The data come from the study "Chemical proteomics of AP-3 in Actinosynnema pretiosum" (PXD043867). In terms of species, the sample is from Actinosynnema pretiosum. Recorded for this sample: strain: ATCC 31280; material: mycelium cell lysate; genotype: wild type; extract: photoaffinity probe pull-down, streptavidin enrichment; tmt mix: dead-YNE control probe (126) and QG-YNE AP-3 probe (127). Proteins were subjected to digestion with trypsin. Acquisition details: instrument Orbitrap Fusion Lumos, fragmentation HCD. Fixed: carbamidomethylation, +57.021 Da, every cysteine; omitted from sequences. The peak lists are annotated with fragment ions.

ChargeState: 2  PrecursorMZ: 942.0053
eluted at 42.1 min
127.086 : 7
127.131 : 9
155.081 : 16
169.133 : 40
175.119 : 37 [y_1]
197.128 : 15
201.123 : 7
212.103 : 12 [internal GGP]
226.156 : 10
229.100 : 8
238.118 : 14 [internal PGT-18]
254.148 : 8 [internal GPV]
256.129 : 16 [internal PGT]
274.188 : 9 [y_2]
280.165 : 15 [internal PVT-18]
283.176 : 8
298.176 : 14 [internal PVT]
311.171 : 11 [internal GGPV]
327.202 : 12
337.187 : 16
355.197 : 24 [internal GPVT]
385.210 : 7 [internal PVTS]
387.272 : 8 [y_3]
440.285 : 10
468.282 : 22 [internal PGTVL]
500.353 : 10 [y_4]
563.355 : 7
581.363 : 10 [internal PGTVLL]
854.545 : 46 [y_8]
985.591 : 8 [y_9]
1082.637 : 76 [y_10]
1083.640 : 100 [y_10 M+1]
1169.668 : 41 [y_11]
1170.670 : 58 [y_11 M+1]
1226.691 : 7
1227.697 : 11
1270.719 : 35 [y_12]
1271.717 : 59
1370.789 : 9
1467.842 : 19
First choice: GASSGGPVTSPMPGTVLLVR (confidence 90%)
PTMs: none; Molecular formula: C81H139N23O26S; Mass error: -1.2 ppm; Backbone bonds with an ion: 9 of 19; From protein: Biotin-dependent 3-methylcrotonyl-coenzyme A carboxylase alpha1 subunit (KCV87_24745, A0AA45L3R0); Taxon: Actinosynnema pretiosum